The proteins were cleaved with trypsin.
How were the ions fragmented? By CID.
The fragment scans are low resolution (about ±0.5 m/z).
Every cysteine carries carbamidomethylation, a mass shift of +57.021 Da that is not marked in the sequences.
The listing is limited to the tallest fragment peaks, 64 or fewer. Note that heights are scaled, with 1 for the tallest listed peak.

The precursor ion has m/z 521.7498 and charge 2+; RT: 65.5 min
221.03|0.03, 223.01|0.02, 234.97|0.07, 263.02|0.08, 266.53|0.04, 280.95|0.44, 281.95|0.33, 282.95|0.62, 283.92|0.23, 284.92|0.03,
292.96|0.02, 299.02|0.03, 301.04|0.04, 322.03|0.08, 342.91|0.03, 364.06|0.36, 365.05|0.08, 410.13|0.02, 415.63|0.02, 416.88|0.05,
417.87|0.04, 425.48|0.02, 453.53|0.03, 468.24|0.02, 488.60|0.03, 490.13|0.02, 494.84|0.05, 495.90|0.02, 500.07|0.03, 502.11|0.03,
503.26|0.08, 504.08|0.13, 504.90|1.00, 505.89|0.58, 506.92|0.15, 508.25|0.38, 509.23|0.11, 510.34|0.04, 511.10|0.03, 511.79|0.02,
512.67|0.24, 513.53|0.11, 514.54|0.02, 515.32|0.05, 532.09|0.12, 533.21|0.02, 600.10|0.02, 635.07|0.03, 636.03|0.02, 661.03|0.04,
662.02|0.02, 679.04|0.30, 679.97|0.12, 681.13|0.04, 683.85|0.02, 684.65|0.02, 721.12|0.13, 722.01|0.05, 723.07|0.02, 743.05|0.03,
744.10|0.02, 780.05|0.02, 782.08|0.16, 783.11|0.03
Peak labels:
y2	263.02
y3	364.06
y6	721.12
b2	221.03
b3	322.03
b5	532.09
b6	679.04
precursor-H2O(2+)	512.67
y3 iso1	365.05
b5 iso1	533.21
b6 iso1	679.97
y6 iso1	722.01
Candidate: GYTPLM[+15.9949]TPF, probability 95%
PTMs: oxidation on M6 | Calculated mass: 1041.4841 Da | Neutral mass: 1041.485 Da | Cleavage: one end was not made by the enzyme | Stretches of unproven order: G1-Y2, P4-L5, P8-F9